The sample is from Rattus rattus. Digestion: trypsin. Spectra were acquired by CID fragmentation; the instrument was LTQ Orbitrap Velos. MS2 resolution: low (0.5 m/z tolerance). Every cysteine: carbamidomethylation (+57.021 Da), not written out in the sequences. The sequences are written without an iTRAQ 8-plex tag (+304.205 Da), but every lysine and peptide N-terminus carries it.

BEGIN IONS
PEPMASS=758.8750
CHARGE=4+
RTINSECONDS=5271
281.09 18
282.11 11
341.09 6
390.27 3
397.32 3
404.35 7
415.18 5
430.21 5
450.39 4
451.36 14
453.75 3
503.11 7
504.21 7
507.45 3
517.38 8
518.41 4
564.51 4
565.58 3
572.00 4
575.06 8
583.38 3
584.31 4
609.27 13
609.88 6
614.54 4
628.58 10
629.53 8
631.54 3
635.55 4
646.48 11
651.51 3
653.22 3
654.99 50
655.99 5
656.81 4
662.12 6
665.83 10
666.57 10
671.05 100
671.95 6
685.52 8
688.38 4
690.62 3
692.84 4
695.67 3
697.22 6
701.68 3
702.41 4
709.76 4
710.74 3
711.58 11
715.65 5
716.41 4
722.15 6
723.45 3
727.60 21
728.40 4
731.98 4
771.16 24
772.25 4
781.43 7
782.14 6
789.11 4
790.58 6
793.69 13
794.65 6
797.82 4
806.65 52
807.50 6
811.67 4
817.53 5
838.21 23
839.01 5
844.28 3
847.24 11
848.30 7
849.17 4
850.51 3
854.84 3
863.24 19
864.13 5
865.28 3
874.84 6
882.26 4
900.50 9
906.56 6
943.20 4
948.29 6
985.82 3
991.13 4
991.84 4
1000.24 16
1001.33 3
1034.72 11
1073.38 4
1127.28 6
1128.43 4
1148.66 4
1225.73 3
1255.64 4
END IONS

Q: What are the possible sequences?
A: VIEM(ox)IQNCLASLPDDLPHSEAGM(ox)R, 99%

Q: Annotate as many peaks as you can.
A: 404.35 [b1+], 450.39 [y4+], 517.38 [b2+], 518.41 [b2+ isotope], 628.58 [b3-H2O+], 646.48 [b3+], 654.99 [b8++], 666.57 [y6+], 671.05 [y12++], 711.58 [b9++], 727.60 [y13++], 771.16 [y14++], 793.69 [b4+], 794.65 [b4+ isotope], 806.65 [y15++], 838.21 [b12-H2O++], 847.24 [b12++], 863.24 [y16++], 900.50 [y8+], 906.56 [b5+], 1000.24 [y18++], 1034.72 [b6+], 1148.66 [b7+]

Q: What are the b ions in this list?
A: b1, b2, b3, b4, b5, b6, b7, b8, b9 and b12.

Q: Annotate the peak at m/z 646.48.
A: At m/z 646.48: b3+, corresponding to the first 3 residues (VIE), charge 1+.

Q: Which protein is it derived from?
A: Mediator of RNA polymerase II transcription subunit 7 (Med7, A6HDR5, Rattus norvegicus), residues 160 to 183.

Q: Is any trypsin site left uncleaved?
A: No missed cleavages.